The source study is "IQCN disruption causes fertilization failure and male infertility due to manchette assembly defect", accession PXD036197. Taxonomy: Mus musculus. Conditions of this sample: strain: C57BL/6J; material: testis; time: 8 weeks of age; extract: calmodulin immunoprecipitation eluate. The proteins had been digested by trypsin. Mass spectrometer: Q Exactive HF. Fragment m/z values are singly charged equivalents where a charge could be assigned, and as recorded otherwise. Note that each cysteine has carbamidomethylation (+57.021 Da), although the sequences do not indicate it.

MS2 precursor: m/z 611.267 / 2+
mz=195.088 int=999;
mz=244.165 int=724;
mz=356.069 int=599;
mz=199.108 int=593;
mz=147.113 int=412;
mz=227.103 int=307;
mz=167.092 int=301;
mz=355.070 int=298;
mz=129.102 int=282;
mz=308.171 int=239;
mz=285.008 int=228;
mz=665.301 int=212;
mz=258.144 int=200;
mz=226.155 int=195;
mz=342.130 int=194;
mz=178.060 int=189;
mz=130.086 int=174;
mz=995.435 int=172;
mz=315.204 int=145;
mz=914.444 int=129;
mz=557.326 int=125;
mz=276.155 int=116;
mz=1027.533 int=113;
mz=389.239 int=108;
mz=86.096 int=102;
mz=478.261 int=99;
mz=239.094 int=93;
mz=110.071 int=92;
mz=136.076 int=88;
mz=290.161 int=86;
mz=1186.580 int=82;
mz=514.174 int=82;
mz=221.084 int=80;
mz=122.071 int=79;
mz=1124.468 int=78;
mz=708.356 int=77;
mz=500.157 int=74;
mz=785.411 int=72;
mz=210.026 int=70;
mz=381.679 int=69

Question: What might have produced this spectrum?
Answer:
  PEDGDTEYAPK	0.99

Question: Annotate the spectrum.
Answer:
129.102	y1-18
130.086	y1-17
136.076	immonium Y
147.113	y1
199.108	a2
226.155	y2-18
227.103	b2
244.165	y2
315.204	y3
342.130	b3
478.261	y4
514.174	b5
708.356	y6
995.435	y9
1124.468	y10